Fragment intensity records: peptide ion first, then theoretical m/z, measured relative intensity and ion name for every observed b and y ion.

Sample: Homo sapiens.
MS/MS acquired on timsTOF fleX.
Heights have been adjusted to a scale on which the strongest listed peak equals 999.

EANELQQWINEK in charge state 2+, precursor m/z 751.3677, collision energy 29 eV
```text
817.420, 999 "y6"
390.198, 874 "y3"
444.173, 812 "b4"
685.315, 758 "b6"
813.374, 696 "b7"
689.362, 660 "y5"
503.282, 589 "y4"
315.130, 562 "b3"
276.155, 464 "y2"
999.453, 446 "b8"
557.257, 428 "b5"
1058.563, 419 "y8"
1187.605, 348 "y9"
945.479, 205 "y7"
```

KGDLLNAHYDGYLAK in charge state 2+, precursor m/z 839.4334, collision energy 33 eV
```text
527.319, 999 "b5"
712.399, 733 "b7"
1127.548, 733 "b10"
666.346, 677 "y6"
829.409, 588 "y7"
551.319, 222 "y5"
```

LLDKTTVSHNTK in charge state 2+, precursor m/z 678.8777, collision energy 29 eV
```text
887.458, 999 "y8"
786.410, 967 "y7"
342.202, 810 "b3"
1130.580, 610 "y10"
586.294, 452 "y5"
362.203, 284 "y3"
771.461, 116 "b7"
```

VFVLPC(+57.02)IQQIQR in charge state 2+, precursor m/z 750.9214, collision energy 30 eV
```text
1042.546, 999 "y8"
247.144, 646 "b2"
459.297, 583 "b4"
544.320, 491 "y4"
1254.699, 441 "y10"
346.213, 432 "b3"
303.178, 353 "y2"
416.262, 332 "y3"
1198.665, 323 "b10"
1326.724, 315 "b11"
716.380, 281 "b6"
785.463, 248 "y6"
945.493, 248 "y7"
1155.630, 214 "y9"
957.523, 180 "b8"
672.379, 172 "y5"
556.349, 88 "b5"
```

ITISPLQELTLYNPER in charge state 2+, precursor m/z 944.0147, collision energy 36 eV
```text
401.214, 999 "y3"
892.452, 778 "y7"
1005.536, 736 "y8"
515.257, 568 "y4"
791.405, 494 "y6"
995.577, 400 "b9"
1209.709, 379 "b11"
678.321, 337 "y5"
415.255, 242 "b4"
1134.579, 95 "y9"
```